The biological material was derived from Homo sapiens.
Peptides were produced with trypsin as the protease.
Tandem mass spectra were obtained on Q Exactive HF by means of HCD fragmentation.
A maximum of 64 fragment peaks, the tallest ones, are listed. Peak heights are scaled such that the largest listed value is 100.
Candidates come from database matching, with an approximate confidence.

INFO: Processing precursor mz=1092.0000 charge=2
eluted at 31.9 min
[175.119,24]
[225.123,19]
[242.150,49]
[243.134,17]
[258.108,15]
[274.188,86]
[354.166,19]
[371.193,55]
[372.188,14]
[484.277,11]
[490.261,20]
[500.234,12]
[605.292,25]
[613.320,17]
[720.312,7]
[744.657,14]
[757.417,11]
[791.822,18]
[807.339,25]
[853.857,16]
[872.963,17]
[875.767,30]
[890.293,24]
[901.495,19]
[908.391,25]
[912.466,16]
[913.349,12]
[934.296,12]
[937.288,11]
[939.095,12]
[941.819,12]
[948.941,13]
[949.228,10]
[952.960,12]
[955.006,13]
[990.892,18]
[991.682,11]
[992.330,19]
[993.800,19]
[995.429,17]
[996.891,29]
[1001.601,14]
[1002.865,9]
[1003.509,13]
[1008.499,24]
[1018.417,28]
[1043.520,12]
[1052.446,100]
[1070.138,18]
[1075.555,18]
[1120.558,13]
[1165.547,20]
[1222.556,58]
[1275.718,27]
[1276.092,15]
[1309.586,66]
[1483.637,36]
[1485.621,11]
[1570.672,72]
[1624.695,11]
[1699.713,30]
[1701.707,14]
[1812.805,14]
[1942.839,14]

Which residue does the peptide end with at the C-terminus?
The residue is arginine (R).

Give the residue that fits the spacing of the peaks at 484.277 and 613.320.
Spacing 129.043 -> glutamate (E), residue mass 129.043.

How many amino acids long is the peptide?
20 residues long.

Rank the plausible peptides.
LQELESC(+71.04)SGLGSTSDDTDVR (very likely, 90%)

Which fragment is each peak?
175.12,y1
225.12,b2-NH3
242.15,b2
243.13,int. EL
258.11,int. QE
274.19,y2
354.17,b3-NH3
371.19,b3
372.19,y3-NH3
484.28,b4
490.26,y4
500.23,int. QELE
605.29,y5
613.32,b5
720.31,y6
807.34,y7
908.39,y8
995.43,y9
1052.45,y10
1165.55,y11
1222.56,y12
1309.59,y13
1483.64,y14
1570.67,y15
1699.71,y16
1812.81,y17

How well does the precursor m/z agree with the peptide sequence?
The calculated m/z equals 1091.9921; accordingly, the error equals +7.3 ppm.

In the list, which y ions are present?
y1, y2, y4, y5, y6, y7, y8, y9, y10, y11, y12, y13, y14, y15, y16 and y17.

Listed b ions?
b2, b3, b4 and b5.

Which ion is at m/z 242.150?
The peak at m/z 242.150 is assigned to b2, which represents the first 2 residues (LQ), charge 1+.